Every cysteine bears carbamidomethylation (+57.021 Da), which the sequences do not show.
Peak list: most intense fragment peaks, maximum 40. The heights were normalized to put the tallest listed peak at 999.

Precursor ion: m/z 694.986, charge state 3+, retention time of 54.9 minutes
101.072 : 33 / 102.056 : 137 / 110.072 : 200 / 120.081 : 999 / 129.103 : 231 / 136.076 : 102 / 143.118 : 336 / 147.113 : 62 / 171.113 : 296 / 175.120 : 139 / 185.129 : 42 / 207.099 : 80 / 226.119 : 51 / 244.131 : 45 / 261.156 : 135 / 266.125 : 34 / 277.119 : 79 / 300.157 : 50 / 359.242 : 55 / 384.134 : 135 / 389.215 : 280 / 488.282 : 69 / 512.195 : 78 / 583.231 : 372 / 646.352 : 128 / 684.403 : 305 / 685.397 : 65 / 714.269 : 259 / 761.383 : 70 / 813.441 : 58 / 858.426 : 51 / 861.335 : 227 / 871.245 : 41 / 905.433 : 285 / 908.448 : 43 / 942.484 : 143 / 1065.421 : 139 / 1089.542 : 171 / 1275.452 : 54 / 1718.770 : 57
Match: DMHQAMFFGLGSDGTVGANK
Confidence in the match: 0.99
Mods: none
Chemical formula: C89H135N25O29S2
Calculated mass: 2081.9299 Da
Share of listed intensity explained: 62%
Backbone bonds with an ion: 13 of 19
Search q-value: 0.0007
Neutral mass: 2081.936 Da
Order taken from the database: D1-H3, F8-G9, G11-S12, G14-T15, G17-A18
Peak assignments: 147.113 (y1) | 261.156 (y2) | 389.215 (y4) | 488.282 (y5) | 646.352 (y7) | 761.383 (y8) | 905.433 (y10) | 384.134 (b3) | 512.195 (b4) | 583.231 (b5) | 714.269 (b6) | 861.335 (b7) | 1065.421 (b9) | 129.103 (y1-H2O) | 244.131 (y2-NH3) | 266.125 (internal-HQ) | 101.072 (immonium Q) | 110.072 (immonium H) | 120.081 (immonium F)
Likely co-fragmented peptide: GLEFEEPIDIAR [z=2] - 171.113 (b2) | 175.120 (y1) | 300.157 (b3) | 359.242 (y3) | 684.403 (y6) | 942.484 (y8)

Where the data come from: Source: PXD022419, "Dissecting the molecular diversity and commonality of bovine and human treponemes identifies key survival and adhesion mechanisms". Recorded for this sample: organism: Treponema pedis; material: cell pellet. Peptides were generated by digestion with trypsin. The peptides were measured on Q Exactive.